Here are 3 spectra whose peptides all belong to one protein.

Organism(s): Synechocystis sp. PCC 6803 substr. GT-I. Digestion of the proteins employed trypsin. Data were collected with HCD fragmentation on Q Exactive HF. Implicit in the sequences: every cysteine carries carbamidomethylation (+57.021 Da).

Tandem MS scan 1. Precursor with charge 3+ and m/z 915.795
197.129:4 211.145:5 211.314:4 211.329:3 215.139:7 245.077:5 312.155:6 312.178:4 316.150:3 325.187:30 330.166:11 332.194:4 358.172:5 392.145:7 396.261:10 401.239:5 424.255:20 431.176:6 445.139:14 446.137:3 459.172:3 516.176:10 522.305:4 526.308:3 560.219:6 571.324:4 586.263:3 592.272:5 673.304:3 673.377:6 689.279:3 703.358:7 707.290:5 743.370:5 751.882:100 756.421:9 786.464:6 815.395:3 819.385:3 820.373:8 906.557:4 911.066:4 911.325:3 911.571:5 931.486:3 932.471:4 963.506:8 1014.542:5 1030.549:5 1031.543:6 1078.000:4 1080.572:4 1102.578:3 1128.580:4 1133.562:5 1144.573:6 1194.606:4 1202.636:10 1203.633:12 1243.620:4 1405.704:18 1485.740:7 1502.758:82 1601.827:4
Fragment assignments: y12(2+) 751.88 | y12 1502.76 | internal PIN 325.19 | internal PINV 424.26 | y11 1405.70 | b3 330.17 | b7 820.37 | y16(2+) 963.51 | b2 215.14 | y11(2+) 703.36 | y12-NH3 1485.74 | internal DEF 392.15 | y5 673.38 | b3-H2O 312.16 | internal TDVD 431.18 | y6 786.46 | internal PI 211.15 | y12-NH3(2+) 743.37 | internal DE 245.08 | y8 1080.57 | y13 1601.83 | b11 1243.62 | y9 1194.61 | y2 312.18 | b2-H2O 197.13 | y4 526.31 | internal PPNNY 586.26 | b6 673.30 | internal TDV 316.15 | internal DVDE 459.17
Suggested sequence: ITDVDEFPINVPPNNYMLFTLHR 99%

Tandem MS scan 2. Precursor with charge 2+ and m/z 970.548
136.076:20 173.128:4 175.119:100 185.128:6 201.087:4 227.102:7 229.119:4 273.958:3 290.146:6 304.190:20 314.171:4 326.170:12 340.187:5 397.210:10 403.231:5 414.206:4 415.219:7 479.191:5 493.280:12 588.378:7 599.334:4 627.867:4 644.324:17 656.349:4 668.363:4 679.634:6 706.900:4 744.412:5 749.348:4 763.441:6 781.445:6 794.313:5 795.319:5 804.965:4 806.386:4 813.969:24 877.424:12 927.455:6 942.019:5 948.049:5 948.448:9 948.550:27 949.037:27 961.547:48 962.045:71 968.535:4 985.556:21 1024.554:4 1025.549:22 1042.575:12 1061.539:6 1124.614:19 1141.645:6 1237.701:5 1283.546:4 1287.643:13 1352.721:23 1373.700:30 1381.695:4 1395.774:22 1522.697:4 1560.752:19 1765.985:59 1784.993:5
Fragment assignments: y1 175.12 | parent-NH3(2+) 962.05 | b18 1765.99 | parent-H2O(2+) 961.55 | y16(2+) 813.97 | y14-NH3 1395.77 | y10-NH3 1025.55 | y9 985.56 | y11-NH3 1124.61 | y10 1042.58 | y9(2+) 493.28 | b4-H2O 397.21 | b4 415.22 | y11 1141.65 | y2 290.15 | b2 185.13 | y15(2+) 763.44 | b8-H2O 781.45 | y12-NH3 1237.70 | y7 744.41 | y3 403.23 | y12(2+) 627.87 | b7-H2O 668.36 | y14(2+) 706.90 | y6-NH3 656.35 | y16-H2O(2+) 804.97 | y9-NH3 968.54 | internal AE 201.09 | internal ID 229.12 | b3 314.17
Suggested sequence: LAETLGTLVGQLAGGRIDR 99%

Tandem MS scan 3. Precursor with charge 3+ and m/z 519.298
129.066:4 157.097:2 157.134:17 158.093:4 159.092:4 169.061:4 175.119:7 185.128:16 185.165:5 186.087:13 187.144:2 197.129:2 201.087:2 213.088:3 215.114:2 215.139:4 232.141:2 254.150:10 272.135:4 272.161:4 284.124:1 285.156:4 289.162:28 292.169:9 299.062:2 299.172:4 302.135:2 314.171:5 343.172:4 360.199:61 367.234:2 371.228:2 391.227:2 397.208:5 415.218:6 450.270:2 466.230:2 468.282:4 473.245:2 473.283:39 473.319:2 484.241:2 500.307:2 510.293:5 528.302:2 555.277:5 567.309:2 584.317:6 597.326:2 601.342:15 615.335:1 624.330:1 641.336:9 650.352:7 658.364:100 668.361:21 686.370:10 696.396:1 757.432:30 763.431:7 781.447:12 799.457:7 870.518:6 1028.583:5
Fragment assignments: y7 658.36 | y4 360.20 | y5 473.28 | y8 757.43 | y3 289.16 | b7-H2O 668.36 | a2 157.13 | b2 185.13 | y6 601.34 | internal GQ 186.09 | b8-H2O 781.45 | internal TLG-H2O 254.15 | b7 686.37 | y7-NH3 641.34 | b8 799.46 | y1 175.12 | y9 870.52 | y6-NH3 584.32 | b4 415.22 | b4-H2O 397.21 | b5-H2O 510.29 | y11 1028.58 | b3 314.17 | y4-NH3 343.17 | internal GQL 299.17 | internal TL 215.14 | internal AG 129.07 | y1-NH3 158.09 | internal VGQ 285.16 | y3-NH3 272.14 | internal TLG 272.16 | internal TL-CO 187.14 | internal AET 302.14 | b5 528.30 | internal AE 201.09 | y2 232.14 | internal VG 157.10 | a5 500.31 | b6-H2O 567.31 | internal GTLV 371.23 | y2-NH3 215.11 | internal TL-H2O 197.13 | internal AET-H2O 284.12
Suggested sequence: LAETLGTLVGQLAGGR 99%

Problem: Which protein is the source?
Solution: D-3-phosphoglycerate dehydrogenase (serA, P73821).

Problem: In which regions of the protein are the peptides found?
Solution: LAETLGTLVGQLAGGR (357-372), LAETLGTLVGQLAGGRIDR (357-375), ITDVDEFPINVPPNNYMLFTLHR (466-488).

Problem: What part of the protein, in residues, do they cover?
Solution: 42 of 554 residues, which is 8%.